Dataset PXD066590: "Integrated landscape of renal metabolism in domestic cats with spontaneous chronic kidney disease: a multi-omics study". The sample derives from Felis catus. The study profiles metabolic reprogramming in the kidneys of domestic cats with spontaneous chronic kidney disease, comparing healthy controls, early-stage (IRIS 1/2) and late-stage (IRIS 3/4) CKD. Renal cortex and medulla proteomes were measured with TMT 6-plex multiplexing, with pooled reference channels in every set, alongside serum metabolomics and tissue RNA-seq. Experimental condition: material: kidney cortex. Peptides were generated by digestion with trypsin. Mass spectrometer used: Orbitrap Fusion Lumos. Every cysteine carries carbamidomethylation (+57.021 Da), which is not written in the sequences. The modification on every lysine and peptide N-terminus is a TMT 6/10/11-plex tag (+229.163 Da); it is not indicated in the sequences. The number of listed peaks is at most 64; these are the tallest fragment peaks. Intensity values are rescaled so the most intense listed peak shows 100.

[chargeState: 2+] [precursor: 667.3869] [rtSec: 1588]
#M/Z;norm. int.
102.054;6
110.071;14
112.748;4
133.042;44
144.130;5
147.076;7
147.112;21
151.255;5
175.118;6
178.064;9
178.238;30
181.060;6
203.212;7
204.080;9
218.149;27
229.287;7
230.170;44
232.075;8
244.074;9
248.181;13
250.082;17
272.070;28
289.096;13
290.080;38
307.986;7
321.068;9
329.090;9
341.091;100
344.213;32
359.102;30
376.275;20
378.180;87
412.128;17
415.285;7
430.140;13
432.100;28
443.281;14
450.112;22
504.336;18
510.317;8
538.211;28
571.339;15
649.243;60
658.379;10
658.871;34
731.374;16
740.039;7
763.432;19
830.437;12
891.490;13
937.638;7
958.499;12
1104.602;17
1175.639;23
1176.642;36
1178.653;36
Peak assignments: 376.275 is y1, 504.336 is y2, 763.432 is y4, 891.490 is y5, 344.213 is b1, 443.281 is b2, 571.339 is b3, 731.374 is b4, 830.437 is b5, 958.499 is b6, 415.285 is a2, 658.379 is parent-H2O++, 658.871 is parent-NH3++, 133.042 is imm(C(cam)), 230.170 is tag ion
Best hit: NVQCVQK (99%)
Mods: only the fixed ones
Chemical formula: C51[13C]8H102N14[15N]2O16S
Backbone bonds with an ion: 6 of 6
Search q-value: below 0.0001
Organism: Felis catus